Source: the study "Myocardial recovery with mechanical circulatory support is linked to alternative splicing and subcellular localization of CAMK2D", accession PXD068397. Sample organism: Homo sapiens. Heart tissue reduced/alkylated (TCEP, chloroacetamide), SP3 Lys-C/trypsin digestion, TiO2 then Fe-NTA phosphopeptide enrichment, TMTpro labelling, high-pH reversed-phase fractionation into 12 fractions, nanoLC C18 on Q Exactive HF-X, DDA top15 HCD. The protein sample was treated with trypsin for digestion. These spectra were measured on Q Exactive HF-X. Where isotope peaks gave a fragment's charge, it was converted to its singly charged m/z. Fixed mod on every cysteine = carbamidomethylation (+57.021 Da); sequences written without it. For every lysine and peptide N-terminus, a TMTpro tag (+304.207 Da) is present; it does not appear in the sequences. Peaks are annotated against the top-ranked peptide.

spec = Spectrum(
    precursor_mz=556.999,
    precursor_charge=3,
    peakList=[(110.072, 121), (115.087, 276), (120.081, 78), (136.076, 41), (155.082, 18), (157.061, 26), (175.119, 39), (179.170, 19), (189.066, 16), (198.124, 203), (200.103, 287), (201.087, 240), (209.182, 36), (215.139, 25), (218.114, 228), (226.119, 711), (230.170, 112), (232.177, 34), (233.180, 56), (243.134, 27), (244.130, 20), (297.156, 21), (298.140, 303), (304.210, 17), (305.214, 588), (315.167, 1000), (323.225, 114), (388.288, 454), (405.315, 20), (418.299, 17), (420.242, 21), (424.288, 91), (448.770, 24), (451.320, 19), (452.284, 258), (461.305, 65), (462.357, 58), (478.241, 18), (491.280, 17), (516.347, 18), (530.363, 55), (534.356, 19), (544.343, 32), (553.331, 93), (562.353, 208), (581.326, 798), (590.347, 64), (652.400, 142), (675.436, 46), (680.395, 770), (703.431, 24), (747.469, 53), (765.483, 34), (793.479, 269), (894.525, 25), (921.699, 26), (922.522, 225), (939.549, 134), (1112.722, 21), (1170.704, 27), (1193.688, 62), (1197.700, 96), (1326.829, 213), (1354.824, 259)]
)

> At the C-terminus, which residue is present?
That is alanine (A).

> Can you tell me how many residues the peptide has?
9 residues long.

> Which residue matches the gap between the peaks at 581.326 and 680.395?
They sit 99.069 apart, and that matches valine (V) (residue mass 99.068).

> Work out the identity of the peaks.
315.167 y3, 581.326 b2, 680.395 b3, 226.119 int(PQ), 305.214 whole tag, 298.140 y3-NH3, 200.103 y2-H2O, 793.479 b4, 1354.824 b6, 452.284 b1, 201.087 y2-NH3, 218.114 y2, 922.522 b5, 1326.829 a6, 562.353 int(EK), 198.124 int(PQ-CO), 652.400 a3, 553.331 a2, 424.288 a1, 120.081 imm F, 530.363 int(KP), 747.469 y4, 675.436 int(IEK), 765.483 a4, 544.343 int(EK-H2O), 243.134 int(IE), 894.525 a5, 215.139 int(IE-CO), 297.156 y3-H2O, 534.356 int(EK-CO)

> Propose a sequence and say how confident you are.
FEVIEKPQA [99%]

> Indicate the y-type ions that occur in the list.
y2, y3 and y4.

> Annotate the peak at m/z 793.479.
It is b4 at m/z 793.479: the first 4 residues (FEVI), charge 1+.

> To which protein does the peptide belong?
ATP synthase peripheral stalk subunit F6, mitochondrial (ATP5PF, P18859), residues 100 to 108.